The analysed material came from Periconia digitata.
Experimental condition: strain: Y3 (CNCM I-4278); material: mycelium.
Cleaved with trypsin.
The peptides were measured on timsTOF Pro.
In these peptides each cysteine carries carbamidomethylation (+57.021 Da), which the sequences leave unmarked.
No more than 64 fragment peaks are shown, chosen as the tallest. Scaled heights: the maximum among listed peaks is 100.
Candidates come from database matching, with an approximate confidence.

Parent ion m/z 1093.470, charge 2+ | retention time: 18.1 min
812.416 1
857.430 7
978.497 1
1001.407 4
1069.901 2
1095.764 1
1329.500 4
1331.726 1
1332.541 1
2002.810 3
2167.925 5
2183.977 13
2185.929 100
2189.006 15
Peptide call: AIPVASSSGSPPDGDGDDDPSDK, about even, 60%
Assigned peaks: b10 (857.430), y21++ (1001.407), y13 (1329.500), precursor (2185.929)